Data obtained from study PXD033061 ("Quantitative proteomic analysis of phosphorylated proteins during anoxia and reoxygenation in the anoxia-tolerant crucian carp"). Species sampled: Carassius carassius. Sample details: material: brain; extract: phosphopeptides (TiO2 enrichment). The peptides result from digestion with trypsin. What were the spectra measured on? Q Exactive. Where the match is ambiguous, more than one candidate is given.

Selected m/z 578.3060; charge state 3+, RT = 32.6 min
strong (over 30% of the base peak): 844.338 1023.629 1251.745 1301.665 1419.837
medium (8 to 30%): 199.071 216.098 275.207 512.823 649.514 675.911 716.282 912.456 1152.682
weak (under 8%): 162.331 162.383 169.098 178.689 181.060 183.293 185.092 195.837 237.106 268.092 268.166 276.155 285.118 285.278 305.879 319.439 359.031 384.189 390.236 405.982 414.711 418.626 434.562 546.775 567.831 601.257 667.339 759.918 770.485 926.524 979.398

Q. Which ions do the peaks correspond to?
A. [(276.155, "y2"), (770.485, "y6"), (1023.629, "y9"), (1152.682, "y10"), (1251.745, "y11"), (675.911, "y12^2"), (216.098, "b2"), (567.831, "y10-H2O^2"), (1419.837, "y13-H3PO4"), (199.071, "b2-NH3"), (285.118, "b3-H3PO4"), (384.189, "b4-H3PO4")]

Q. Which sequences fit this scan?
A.
  SQS[Phospho]VVEPGVLKRPEK: confident, 98%

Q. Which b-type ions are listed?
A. b2.